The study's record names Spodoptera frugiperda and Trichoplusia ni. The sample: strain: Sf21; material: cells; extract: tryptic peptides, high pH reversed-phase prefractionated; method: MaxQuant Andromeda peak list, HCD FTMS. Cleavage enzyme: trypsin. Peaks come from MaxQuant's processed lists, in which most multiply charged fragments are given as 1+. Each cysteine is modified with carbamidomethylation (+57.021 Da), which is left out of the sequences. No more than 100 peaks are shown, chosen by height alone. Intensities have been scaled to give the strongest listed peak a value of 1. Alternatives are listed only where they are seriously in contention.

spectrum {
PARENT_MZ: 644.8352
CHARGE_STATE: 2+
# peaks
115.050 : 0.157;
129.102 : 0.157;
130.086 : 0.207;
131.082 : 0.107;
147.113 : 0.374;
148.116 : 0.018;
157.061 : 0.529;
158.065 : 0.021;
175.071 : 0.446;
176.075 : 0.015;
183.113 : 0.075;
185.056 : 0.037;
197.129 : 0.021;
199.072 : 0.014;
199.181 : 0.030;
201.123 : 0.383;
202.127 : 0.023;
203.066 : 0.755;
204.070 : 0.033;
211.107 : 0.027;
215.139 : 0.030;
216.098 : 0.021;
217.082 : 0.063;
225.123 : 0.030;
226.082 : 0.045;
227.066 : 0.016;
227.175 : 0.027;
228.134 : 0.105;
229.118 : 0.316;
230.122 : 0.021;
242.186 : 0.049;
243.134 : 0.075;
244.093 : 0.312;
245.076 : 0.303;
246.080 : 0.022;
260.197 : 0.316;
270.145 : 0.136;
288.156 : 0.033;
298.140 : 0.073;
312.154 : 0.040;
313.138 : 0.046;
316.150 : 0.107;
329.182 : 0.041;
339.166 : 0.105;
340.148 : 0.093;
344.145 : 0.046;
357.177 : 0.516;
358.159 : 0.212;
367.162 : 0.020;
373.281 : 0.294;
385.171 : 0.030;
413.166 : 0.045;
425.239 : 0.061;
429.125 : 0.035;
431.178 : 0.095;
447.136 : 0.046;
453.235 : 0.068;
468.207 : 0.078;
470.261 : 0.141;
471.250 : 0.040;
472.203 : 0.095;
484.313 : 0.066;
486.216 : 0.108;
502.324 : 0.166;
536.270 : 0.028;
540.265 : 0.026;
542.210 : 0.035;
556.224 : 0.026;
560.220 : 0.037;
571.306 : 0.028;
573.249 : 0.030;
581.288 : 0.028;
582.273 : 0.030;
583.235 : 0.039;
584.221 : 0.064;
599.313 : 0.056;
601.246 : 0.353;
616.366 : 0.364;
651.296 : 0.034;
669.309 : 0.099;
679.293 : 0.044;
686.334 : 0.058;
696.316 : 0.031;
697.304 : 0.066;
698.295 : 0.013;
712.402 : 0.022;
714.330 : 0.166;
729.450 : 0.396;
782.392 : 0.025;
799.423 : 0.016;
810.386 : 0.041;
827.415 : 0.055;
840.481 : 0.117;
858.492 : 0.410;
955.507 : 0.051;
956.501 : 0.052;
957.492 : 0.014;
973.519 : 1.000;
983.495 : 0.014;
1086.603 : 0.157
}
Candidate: SDIDELNELLK
Reliability: near certain
Molecular formula: C55H93N13O22; Mass error: +0.0 ppm; Intensity explained: 75%; Bonds covered: 9 of 10; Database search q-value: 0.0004; Protein's organism: Spodoptera frugiperda; Order not shown by the fragments: S1-D2
Annotation:
129.102 y1-H2O
130.086 y1-NH3
147.113 y1
148.116 y1 isotope
175.071 a2
176.075 a2 isotope
185.056 b2-H2O
199.181 internal LL-CO
201.123 internal DI-CO
202.127 internal DI-CO isotope
203.066 b2
204.070 b2 isotope
215.139 internal EL-CO
216.098 internal NE-CO
217.082 internal DE-CO
225.123 internal EL-H2O
226.082 internal NE-H2O
227.066 internal DE-H2O
227.175 internal LL
228.134 internal LN
229.118 internal DI
230.122 internal DI isotope
242.186 y2-H2O
243.134 internal EL
244.093 internal NE
245.076 internal DE
246.080 internal DE isotope
260.197 y2
288.156 a3
298.140 b3-H2O
316.150 b3
339.166 internal ELN-H2O
340.148 internal IDE-H2O
344.145 internal DID
357.177 internal ELN
358.159 internal IDE
373.281 y3
413.166 b4-H2O
431.178 b4
470.261 internal LNEL
472.203 internal DELN
484.313 y4-H2O
486.216 internal ELNE
502.324 y4
542.210 b5-H2O
560.220 b5
616.366 y5
729.450 y6
840.481 y7-H2O
858.492 y7
955.507 y8-H2O
956.501 y8-NH3
973.519 y8
1086.603 y9